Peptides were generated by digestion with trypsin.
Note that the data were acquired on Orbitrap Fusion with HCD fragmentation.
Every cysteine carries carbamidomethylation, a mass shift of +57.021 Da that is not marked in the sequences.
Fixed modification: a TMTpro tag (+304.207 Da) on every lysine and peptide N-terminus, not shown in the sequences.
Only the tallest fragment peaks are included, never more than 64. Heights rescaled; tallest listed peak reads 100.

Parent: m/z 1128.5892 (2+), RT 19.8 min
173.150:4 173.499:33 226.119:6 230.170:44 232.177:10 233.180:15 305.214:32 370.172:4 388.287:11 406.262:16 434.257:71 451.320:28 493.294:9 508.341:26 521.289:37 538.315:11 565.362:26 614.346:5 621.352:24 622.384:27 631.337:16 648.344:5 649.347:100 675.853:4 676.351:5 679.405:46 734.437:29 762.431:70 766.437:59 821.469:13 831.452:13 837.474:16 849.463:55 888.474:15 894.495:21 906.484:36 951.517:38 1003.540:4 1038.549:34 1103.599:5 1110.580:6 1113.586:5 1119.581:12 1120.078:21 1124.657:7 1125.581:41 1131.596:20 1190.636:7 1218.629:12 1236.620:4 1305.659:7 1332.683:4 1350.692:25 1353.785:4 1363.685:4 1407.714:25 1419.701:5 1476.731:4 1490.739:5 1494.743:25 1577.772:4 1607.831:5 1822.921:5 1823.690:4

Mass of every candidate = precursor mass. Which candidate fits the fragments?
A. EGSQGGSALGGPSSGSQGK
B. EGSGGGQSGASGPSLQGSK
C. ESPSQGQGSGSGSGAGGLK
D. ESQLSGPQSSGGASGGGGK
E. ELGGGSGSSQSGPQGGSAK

D, peptide ESQLSGPQSSGGASGGGGK. In terms of matched b and y ions, the counts are 5 for A, 3 for B, 4 for C, 30 for D and 3 for E.

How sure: 99%
Explained peaks:
* 226.119 = PQ internal
* 305.214 = cleaved tag
* 370.172 = SGPQ internal
* 406.262 = a1
* 434.257 = b1
* 451.320 = y1
* 493.294 = a2
* 508.341 = y2
* 521.289 = b2
* 565.362 = y3
* 621.352 = a3
* 622.384 = y4
* 631.337 = b3-H2O
* 649.347 = b3
* 675.853 = y13++
* 676.351 = y13++ M+1
* 679.405 = y5
* 734.437 = a4
* 762.431 = b4
* 766.437 = y6
* 821.469 = a5
* 831.452 = b5-H2O
* 837.474 = y7
* 849.463 = b5
* 888.474 = b6-H2O
* 894.495 = y8
* 906.484 = b6
* 951.517 = y9
* 1003.540 = b7
* 1038.549 = y10
* 1103.599 = a8
* 1113.586 = b8-H2O
* 1119.581 = parent-H2O++
* 1120.078 = parent-NH3++
* 1125.581 = y11
* 1131.596 = b8
* 1190.636 = a9
* 1218.629 = b9
* 1236.620 = y12-NH3
* 1305.659 = b10
* 1332.683 = y13-H2O
* 1350.692 = y13
* 1407.714 = y14
* 1419.701 = b12
* 1476.731 = y15-H2O
* 1490.739 = b13
* 1494.743 = y15
* 1577.772 = b14
* 1607.831 = y16
* 1822.921 = y18